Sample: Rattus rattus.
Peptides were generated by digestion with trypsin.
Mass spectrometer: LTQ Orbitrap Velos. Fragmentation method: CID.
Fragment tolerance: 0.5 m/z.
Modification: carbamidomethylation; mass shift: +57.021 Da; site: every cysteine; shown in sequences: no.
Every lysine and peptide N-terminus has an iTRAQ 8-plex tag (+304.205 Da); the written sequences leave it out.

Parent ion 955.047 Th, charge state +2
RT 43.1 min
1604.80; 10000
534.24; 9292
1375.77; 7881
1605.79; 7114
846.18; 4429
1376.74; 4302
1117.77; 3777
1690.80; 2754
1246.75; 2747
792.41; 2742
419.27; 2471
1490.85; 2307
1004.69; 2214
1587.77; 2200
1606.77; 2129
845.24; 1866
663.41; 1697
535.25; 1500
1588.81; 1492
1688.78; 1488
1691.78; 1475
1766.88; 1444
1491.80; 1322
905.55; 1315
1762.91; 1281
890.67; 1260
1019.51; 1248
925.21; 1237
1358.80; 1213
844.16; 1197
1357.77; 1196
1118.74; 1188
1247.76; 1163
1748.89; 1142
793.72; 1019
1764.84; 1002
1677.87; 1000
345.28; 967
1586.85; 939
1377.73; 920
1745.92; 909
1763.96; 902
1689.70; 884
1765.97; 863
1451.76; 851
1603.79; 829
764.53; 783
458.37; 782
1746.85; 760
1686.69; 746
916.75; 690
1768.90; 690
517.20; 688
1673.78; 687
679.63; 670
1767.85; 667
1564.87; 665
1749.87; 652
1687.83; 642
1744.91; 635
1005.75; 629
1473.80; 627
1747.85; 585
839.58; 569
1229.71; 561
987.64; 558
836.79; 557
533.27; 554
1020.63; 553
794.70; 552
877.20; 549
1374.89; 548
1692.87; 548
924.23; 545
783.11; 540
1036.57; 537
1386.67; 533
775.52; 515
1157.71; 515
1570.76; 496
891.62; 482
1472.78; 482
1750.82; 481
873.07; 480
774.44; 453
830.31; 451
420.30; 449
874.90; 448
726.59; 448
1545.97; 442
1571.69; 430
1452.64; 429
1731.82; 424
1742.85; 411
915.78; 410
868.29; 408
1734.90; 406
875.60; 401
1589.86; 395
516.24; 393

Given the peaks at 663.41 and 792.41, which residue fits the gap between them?
The separation is 129.00, consistent with glutamate (E) at residue mass 129.04.

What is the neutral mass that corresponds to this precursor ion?
A neutral mass of 1908.079 Da follows from (m/z − 1.00728) × 2.

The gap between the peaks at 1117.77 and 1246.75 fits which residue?
Peak-to-peak difference 128.98; matches glutamate (E), residue mass 129.04.

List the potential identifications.
NDEELNKLLGR
ID confidence: 0.99

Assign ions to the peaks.
345.28 (y3), 419.27 (b1), 420.30 (b1 isotope), 458.37 (y4), 516.24 (b2-H2O), 517.20 (b2-NH3), 534.24 (b2), 535.25 (b2 isotope), 663.41 (b3), 764.53 (a4), 774.44 (b4-H2O), 792.41 (b4), 890.67 (y5), 891.62 (y5 isotope), 905.55 (b5), 987.64 (y6-NH3), 1004.69 (y6), 1005.75 (y6 isotope), 1019.51 (b6), 1020.63 (b6 isotope), 1117.77 (y7), 1118.74 (y7 isotope), 1229.71 (y8-NH3), 1246.75 (y8), 1247.76 (y8 isotope), 1357.77 (y9-H2O), 1358.80 (y9-NH3), 1375.77 (y9), 1376.74 (y9 isotope), 1451.76 (b7), 1452.64 (b7 isotope), 1472.78 (y10-H2O), 1473.80 (y10-NH3), 1490.85 (y10), 1491.80 (y10 isotope), 1564.87 (b8), 1677.87 (b9), 1734.90 (b10)

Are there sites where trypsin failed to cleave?
1, namely after K7.

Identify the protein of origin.
Histone H2A type 1-C (P0C169, Rattus norvegicus), residues 90 to 100; it is shared, with other genes numbering 13.